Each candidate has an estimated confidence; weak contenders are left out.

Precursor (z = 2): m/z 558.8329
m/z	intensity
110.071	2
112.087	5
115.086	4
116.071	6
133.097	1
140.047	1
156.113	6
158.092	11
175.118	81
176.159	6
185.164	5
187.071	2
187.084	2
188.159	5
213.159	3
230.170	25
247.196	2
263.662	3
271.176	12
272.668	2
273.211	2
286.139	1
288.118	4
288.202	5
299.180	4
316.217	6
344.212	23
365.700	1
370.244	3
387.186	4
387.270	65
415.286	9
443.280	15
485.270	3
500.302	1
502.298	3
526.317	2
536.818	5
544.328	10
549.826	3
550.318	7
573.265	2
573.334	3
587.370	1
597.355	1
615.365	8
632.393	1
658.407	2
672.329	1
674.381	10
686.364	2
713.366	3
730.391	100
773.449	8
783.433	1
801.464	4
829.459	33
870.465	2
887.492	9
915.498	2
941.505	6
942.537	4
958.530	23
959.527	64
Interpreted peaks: {"Imm-R-NH3": 112.087, "y1-NH3": 158.092, "y1": 175.118, "VI-CO internal": 185.164, "AD internal": 187.071, "VI internal": 213.159, "whole tag": 230.170, "y2-NH3": 271.176, "ADV internal": 286.139, "TAD internal": 288.118, "y2": 288.202, "a1": 316.217, "b1": 344.212, "y3-NH3": 370.244, "VTAD internal": 387.186, "y3": 387.270, "a2": 415.286, "b2": 443.280, "y4-NH3": 485.270, "y4": 502.298, "b3-H2O": 526.317, "b3": 544.328, "parent-H2O(2+)": 549.826, "parent-NH3(2+)": 550.318, "y5": 573.334, "a4": 587.370, "b4-H2O": 597.355, "b4": 615.365, "y6": 674.381, "b5-NH3": 713.366, "b5": 730.391, "y7": 773.449, "a6": 801.464, "b6": 829.459, "b7": 942.537}
Candidate: (tmt)-NVTADVIR - 99%
Calculated monoisotopic mass: 1115.6502 Da
Precursor error: +1.0 ppm
Matched intensity: 74%
Source protein: Tryptophan--tRNA ligase, cytoplasmic (NEMVEDRAFT_v1g217048, A7ST23)
Protein positions: 376-383
Taxon: Nematostella vectensis

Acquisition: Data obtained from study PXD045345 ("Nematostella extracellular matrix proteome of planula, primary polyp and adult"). Species sampled: Nematostella vectensis. The sample was digested using trypsin. Note that the instrument was Q Exactive.